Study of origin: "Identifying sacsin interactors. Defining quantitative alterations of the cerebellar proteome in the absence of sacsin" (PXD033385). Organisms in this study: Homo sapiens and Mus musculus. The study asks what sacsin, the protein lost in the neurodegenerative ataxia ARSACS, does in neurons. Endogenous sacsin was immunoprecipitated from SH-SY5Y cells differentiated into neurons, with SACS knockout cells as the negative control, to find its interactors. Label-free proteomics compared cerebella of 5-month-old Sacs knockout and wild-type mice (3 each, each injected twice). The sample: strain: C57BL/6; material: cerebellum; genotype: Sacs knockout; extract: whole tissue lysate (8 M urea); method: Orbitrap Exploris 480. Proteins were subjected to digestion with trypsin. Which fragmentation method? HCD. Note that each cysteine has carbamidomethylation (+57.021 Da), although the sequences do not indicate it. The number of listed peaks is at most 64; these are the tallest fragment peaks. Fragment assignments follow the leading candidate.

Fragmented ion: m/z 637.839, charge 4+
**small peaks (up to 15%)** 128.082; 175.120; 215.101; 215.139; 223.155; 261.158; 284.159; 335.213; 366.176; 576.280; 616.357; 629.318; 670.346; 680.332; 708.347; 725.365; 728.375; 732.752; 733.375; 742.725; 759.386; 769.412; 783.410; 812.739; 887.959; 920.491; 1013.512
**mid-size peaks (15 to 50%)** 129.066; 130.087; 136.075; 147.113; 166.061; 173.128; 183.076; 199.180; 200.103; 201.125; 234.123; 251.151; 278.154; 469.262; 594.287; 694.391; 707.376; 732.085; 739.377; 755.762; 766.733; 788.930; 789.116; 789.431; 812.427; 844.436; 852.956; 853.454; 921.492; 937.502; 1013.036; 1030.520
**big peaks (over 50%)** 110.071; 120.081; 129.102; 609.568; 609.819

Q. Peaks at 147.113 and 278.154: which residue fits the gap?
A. Here the gap is 131.041, a match for methionine (M) with its residue mass of 131.040.

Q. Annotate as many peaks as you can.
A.
147.113	y1
278.154	y2
788.930	y14 2+
852.956	y15 2+
921.492	y16 2+
766.733	y20 3+
812.427	y21 3+
609.568	y21 4+
251.151	b2
366.176	b3
594.287	b5
707.376	b6
844.436	b7
920.491	b16 2+
1013.036	b18 2+
129.102	y1-H2O
130.087	y1-NH3
576.280	b5-H2O
223.155	a2
110.071	imm H
120.081	imm F
609.819	y21 4+ iso1
789.431	y14 2+ iso1
853.454	y15 2+ iso1

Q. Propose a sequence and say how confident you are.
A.
* LHDVELHQVAERVEALGQFVMK	99%